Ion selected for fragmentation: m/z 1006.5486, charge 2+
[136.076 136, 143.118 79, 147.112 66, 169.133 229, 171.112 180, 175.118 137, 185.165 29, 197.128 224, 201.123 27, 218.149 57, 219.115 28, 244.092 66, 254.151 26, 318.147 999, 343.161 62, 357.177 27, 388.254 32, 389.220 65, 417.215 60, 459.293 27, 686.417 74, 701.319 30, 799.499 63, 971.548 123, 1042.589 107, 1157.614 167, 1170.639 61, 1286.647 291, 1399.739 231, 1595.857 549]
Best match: GLM(+15.99)VPVIQ(+0.98)DAGDLNLAGLAK
Match confidence: 99%
Other contenders: none
Mass error: +8.3 ppm | Bonds covered: 14 of 19 | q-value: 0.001
Peaks accounted for: 147.112: y1; 218.149: y2; 388.254: y4; 459.293: y5; 686.417: y7; 799.499: y8; 971.548: y10; 1042.589: y11; 1157.614: y12; 1286.647: y13; 1399.739: y14; 1595.857: y16; 171.112: b2; 318.147: b3; 417.215: b4; 201.123: y2-NH3; 254.151: b3-CH4SO; 143.118: a2; 389.220: a4; 169.133: VP-CO internal; 197.128: VP internal; 244.092: DAG internal; 343.161: DLN internal; 357.177: AGDL internal

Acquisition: Sample details: organism: Homo sapiens (ancient); material: dental calculus; extract: demineralized, SP3 protein extraction. Digestion was done with trypsin. The data come from Q Exactive.